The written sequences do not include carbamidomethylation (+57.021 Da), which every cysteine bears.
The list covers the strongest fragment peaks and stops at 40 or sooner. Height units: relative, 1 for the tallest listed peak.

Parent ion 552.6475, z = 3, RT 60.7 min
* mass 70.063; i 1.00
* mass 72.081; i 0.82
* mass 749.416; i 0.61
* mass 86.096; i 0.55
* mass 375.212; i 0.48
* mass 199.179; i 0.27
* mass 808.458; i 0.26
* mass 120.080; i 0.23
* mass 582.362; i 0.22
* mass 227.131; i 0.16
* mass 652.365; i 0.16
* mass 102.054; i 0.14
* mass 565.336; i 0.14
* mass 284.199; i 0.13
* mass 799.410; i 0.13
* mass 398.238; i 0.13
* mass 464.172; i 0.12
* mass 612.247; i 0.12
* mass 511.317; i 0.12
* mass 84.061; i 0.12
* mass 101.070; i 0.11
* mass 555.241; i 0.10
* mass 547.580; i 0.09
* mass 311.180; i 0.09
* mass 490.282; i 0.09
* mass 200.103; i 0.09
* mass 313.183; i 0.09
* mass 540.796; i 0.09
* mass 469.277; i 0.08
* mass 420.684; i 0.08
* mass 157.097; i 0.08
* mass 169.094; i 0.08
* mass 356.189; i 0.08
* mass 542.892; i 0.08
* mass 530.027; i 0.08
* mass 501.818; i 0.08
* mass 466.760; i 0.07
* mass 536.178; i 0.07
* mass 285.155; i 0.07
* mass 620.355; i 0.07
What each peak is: {"immonium P": 70.063, "immonium V": 72.081, "immonium L/I": 86.096, "immonium Q": 101.070, "immonium E": 102.054, "immonium F": 120.080, "GV internal": 157.097, "a2": 199.179, "QA internal": 200.103, "b3": 284.199, "GVQ internal": 285.155, "y7^2": 375.212, "LGVQ internal": 398.238, "b5": 511.317, "y5": 565.336, "b6": 582.362, "y6": 652.365, "y7": 749.416, "b8": 808.458}
Proposed sequence: LLGVQAPEVPSFASLK 90%
Mods: none | Molecular formula: C77H126N18O22 | Monoisotopic mass: 1654.9294 Da | Intensity explained: 74% | Backbone bonds with an ion: 7 of 15 | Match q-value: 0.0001 | Precursor neutral mass: 1654.921 Da | Order not shown by the fragments: L1-G3, V4-Q5, P7-E8, F12-K16

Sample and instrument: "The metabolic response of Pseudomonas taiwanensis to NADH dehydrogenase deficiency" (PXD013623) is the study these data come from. The sample comes from Pseudomonas taiwanensis. Experimental condition: strain: VLB120; material: cells. The peptides come from proteins digested with trypsin. Recorded on 6550 iFunnel Q-TOF LC/MS.